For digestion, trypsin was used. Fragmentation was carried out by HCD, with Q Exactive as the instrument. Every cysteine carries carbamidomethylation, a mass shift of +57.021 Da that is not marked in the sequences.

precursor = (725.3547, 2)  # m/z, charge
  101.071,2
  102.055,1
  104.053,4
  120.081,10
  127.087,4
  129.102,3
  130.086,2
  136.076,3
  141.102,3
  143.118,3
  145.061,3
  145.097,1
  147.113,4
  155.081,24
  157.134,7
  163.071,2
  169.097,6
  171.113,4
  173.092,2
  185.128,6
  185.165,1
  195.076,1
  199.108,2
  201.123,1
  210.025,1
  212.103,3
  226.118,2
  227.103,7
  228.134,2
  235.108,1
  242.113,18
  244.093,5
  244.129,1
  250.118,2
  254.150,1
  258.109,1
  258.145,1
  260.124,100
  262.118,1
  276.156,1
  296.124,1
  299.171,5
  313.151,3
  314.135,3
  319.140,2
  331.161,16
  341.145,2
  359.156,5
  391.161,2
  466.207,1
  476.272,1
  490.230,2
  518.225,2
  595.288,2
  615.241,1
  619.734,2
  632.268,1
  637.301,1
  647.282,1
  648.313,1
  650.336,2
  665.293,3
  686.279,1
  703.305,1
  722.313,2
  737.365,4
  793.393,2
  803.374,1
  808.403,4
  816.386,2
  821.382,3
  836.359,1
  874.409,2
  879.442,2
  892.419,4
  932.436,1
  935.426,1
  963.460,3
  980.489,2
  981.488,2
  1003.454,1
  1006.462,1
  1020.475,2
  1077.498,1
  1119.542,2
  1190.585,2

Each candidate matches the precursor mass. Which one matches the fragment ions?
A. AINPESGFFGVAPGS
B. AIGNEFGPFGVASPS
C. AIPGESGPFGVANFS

Answer: A

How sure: high, 99%
Peak identities:
102.06	E immonium
120.08	F immonium
127.09	internal PG-CO
141.10	internal AP-CO
143.12	internal VA-CO
145.06	y(2)-H2O
155.08	internal PG
157.13	a(2)
163.07	y(2)
169.10	internal AP
171.11	internal VA
185.13	b(2)
199.11	internal PE-CO
212.10	internal NP
226.12	internal APG
227.10	internal PE
228.13	internal IN
242.11	y(3)-H2O
260.12	y(3)
296.12	internal PES-H2O
299.17	b(3)
313.15	y(4)-H2O
314.14	internal PES
331.16	y(4)
341.15	internal NPE
518.23	internal PESGF
665.29	internal PESGFF
816.39	b(8)
963.46	b(9)
1003.45	b(10)-NH3
1020.48	b(10)
1119.54	b(11)
1190.59	b(12)